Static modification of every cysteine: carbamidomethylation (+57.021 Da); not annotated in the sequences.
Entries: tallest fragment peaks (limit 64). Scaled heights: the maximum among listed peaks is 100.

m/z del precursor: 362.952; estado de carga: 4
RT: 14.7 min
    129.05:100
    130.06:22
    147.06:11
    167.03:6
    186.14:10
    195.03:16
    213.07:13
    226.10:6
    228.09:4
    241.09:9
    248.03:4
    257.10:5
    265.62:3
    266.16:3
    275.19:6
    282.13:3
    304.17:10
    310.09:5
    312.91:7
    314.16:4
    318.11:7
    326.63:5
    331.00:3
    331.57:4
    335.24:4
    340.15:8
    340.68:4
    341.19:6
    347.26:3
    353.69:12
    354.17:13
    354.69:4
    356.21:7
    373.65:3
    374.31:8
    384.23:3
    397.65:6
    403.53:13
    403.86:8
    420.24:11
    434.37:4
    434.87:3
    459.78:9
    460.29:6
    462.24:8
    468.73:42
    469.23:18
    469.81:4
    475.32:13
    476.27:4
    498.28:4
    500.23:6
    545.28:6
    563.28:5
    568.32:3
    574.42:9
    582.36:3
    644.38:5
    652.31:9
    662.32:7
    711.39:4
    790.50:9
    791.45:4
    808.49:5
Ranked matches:
1. QKKQEYLEVQR (about even, 60%)
2. none of these (about even, 40%)
Neutral mass: 1447.779 Da
Marked peaks: y5 644.38, y7(2+) 468.73, b2(2+) 129.05, b6(2+) 403.53, y6-17 790.50, b7(2+) or y7-18(2+) 459.78, y6-17 isotope 791.45

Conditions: The material is from Homo sapiens. The digestion used trypsin. Instrument = Orbitrap Fusion Lumos; fragmentation = HCD. Fragment m/z values are accurate only to about 0.5.